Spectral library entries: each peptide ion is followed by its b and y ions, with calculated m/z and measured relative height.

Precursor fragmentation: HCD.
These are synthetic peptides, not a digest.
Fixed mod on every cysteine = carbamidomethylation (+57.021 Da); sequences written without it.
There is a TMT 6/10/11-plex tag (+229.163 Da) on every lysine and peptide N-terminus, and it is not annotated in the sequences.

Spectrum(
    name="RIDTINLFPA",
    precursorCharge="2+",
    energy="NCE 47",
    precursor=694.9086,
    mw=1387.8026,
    moz=[187.108,471.782,942.557,614.382,386.271,715.430,414.761,828.514,499.355],
    height=[100.0,50.0,34.0,32.0,11.0,10.0,6.0,6.0,5.0],
    ann=["y2","b6^2+","b6","b3","b1","b4","b5^2+","b5","b2"]
)

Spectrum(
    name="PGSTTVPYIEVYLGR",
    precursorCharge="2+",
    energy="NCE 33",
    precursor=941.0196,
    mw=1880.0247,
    moz=[772.440,1109.599,673.372,607.356,175.119,572.324,471.276,1274.683,384.244,1032.556,1208.667,1309.715,508.288,736.399,232.140,1145.640,1410.763,1373.751,345.224,849.483,1497.795,1554.816,655.361,1536.815,1012.546],
    height=[100.0,63.0,38.0,36.0,27.0,20.0,19.0,19.0,14.0,12.0,12.0,12.0,9.0,9.0,8.0,7.0,7.0,6.0,5.0,5.0,5.0,5.0,4.0,4.0,3.0],
    ann=["b6","y9","b5","y5","y1","b4","b3","b10","b2","b8","y10","y11","y4","y6","y2","b9","y12","b11","y3","y7","y13","y14","y11^2+","b12","y8"]
)

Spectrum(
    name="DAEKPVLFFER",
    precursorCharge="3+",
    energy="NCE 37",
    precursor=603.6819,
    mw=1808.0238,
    moz=[175.119,606.374,549.832,451.771,679.908,732.924,345.197,907.504,817.963,545.277,632.884,753.442,598.298,711.382,416.234,500.297,304.162,451.230,697.406,810.451,226.119,902.535],
    height=[100.0,84.0,65.0,56.0,54.0,36.0,35.0,33.0,29.0,27.0,20.0,14.0,11.0,11.0,10.0,7.0,6.0,6.0,5.0,5.0,3.0,3.0],
    ann=["y1","b7^2+","b6^2+","b4^2+","b8^2+","y10^2+","b1","y7","b10^2+","b3","y8^2+","b9^2+","y4","y5","b2","b5^2+","y2","y3","y9^2+","y6","y3^2+","b4"]
)

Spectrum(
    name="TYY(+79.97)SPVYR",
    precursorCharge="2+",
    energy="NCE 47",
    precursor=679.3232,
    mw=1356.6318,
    moz=[175.119,494.281,331.218,338.182,534.303,824.343,737.311,621.336,437.251,864.365,1027.428,1020.464],
    height=[100.0,48.0,42.0,37.0,21.0,20.0,17.0,9.0,4.0,3.0,2.0,1.0],
    ann=["y1","b2","b1","y2","y4","b4","b3","y5","y3","y6","y7","b6"]
)

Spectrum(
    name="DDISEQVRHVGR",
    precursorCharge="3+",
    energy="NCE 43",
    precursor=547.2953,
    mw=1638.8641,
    moz=[460.224,175.119,468.268,573.308,590.831,660.340,586.809,232.140,789.383,345.197,648.344,331.209,655.339,426.252,917.441,534.289,733.383,234.638,362.222,490.773,1016.510,312.688],
    height=[100.0,95.0,46.0,46.0,37.0,32.0,31.0,29.0,29.0,27.0,26.0,25.0,15.0,13.0,13.0,12.0,11.0,10.0,7.0,5.0,5.0,4.0],
    ann=["b2","y1","y4","b3","y10^2+","b4","b8^2+","y2","b5","b1","y11^2+","y3","b9^2+","y7^2+","b6","y9^2+","b11^2+","y4^2+","y6^2+","y8^2+","b7","y5^2+"]
)

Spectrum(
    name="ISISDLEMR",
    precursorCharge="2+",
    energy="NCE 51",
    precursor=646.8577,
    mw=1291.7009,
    moz=[175.119,306.159,745.429,343.254,430.286,548.286,543.370,630.402,435.202,750.345,858.513,950.461,987.556],
    height=[100.0,70.0,54.0,50.0,48.0,26.0,13.0,9.0,5.0,2.0,2.0,2.0,2.0],
    ann=["y1","y2","b5","b1","b2","y4","b3","b4","y3","y6","b6","y8","b7"]
)

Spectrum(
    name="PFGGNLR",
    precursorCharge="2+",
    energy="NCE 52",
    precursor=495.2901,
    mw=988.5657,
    moz=[175.119,531.313,588.334,474.291,288.203,516.289,702.377,663.357,327.223,459.267],
    height=[100.0,21.0,21.0,20.0,11.0,10.0,10.0,6.0,4.0,4.0],
    ann=["y1","b3","b4","b2","y2","y5","b5","y6","b1","y4"]
)

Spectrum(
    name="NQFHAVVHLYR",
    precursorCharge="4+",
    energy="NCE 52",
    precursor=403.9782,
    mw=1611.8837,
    moz=[344.213,472.272,175.119,619.340,338.182,451.266,378.703,294.666,588.325,414.222,687.394,756.399,786.462],
    height=[100.0,86.0,75.0,43.0,35.0,22.0,14.0,10.0,5.0,3.0,2.0,2.0,1.0],
    ann=["b1","b2","y1","b3","y2","y3","b4^2+","y4^2+","y4","b5^2+","y5","b4","y6"]
)

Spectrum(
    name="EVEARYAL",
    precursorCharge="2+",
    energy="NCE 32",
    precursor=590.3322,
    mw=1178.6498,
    moz=[524.785,489.266,407.735,203.139,977.525,814.462,132.102,1048.562,366.202,587.324,593.341],
    height=[100.0,87.0,30.0,24.0,21.0,17.0,15.0,9.0,3.0,3.0,3.0],
    ann=["b7^2+","b6^2+","b5^2+","y2","b6","b5","y1","b7","y3","b3","y5"]
)

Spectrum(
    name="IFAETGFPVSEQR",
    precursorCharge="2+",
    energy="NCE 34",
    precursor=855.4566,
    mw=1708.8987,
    moz=[343.254,1367.659,303.178,848.472,995.540,490.323,1020.511,175.119,690.402,715.373,1220.591,561.360,919.463,1149.553,791.450,519.252,1535.794,862.442,1191.661,432.220,1407.736,618.321,1092.593,1278.693],
    height=[100.0,89.0,73.0,69.0,69.0,58.0,52.0,49.0,46.0,41.0,41.0,38.0,29.0,24.0,21.0,13.0,11.0,10.0,9.0,6.0,5.0,4.0,4.0,4.0],
    ann=["b1","y12","y2","b6","b7","b2","y9","y1","b4","y6","y11","b3","y8","y10","b5","y4","b12","y7","b9","y3","b11","y5","b8","b10"]
)

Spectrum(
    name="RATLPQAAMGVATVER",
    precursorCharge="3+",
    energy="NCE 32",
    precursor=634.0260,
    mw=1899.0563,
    moz=[519.817,448.779,484.298,731.405,862.445,613.847,575.315,933.482,585.337,1004.519,175.119,663.382,384.750,671.440,698.900,674.383,504.278,749.424,1038.626,615.319,336.224,896.552,967.589,279.682,1132.578,1229.631,403.230,304.162,1226.688,431.726,558.356,798.958,193.639,386.271,1169.666],
    height=[100.0,85.0,82.0,79.0,50.0,40.0,38.0,35.0,30.0,28.0,26.0,20.0,17.0,16.0,15.0,14.0,13.0,10.0,10.0,9.0,8.0,8.0,7.0,5.0,5.0,5.0,4.0,3.0,3.0,2.0,2.0,2.0,1.0,1.0,1.0],
    ann=["b8^2+","b6^2+","b7^2+","y7","y8","b10^2+","y5","y9","b9^2+","y10","y1","b11^2+","b5^2+","b4","b12^2+","y6","y4","b13^2+","b8","y12^2+","b4^2+","b6","b7","b3^2+","y11","y12","y3","y2","b10","y8^2+","b3","b14^2+","b1^2+","b1","b9"]
)

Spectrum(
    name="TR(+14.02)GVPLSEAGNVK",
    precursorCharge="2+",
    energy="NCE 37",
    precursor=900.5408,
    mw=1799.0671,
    moz=[376.276,1143.657,475.344,646.409,717.446,663.372,1083.636,1325.737,933.520,589.387,657.424,1299.747,1424.806,606.351,501.335,542.322,846.488,331.218,1154.673,867.561,558.356],
    height=[100.0,70.0,37.0,30.0,28.0,22.0,22.0,20.0,19.0,16.0,16.0,14.0,14.0,13.0,12.0,10.0,10.0,9.0,8.0,7.0,6.0],
    ann=["y1","y9","y2","y4","y5","b11^2+","b8","b11","y7","y3","b4","y11","b12","b10^2+","b2","b8^2+","y6","b1","b9","b6","b3"]
)

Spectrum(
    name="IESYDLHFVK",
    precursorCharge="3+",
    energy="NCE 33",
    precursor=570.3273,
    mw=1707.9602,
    moz=[622.413,837.419,475.344,380.239,950.503,376.276,544.285,436.781,617.819,759.471,472.297,559.329,343.254,722.392,667.353,494.295,619.343,683.864],
    height=[100.0,75.0,72.0,50.0,46.0,42.0,39.0,22.0,10.0,8.0,7.0,7.0,6.0,4.0,2.0,1.0,1.0,1.0],
    ann=["y3","b5","y2","y4^2+","b6","y1","b7^2+","y5^2+","b8^2+","y4","b2","b3","b1","b4","b9^2+","y6^2+","y8^2+","y9^2+"]
)

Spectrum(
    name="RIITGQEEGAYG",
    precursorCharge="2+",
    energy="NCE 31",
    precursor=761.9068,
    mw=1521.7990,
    moz=[642.859,607.341,724.391,239.103,578.830,514.309,1284.711,612.439,1156.652,1027.610,1213.674,386.271,449.787,898.567,310.140,499.355,713.487,367.161,770.509],
    height=[100.0,61.0,37.0,30.0,30.0,16.0,12.0,5.0,5.0,4.0,4.0,3.0,3.0,3.0,2.0,2.0,2.0,1.0,1.0],
    ann=["b10^2+","b9^2+","b11^2+","y2","b8^2+","b7^2+","b10","b3","b8","b7","b9","b1","b6^2+","b6","y3","b2","b4","y4","b5"]
)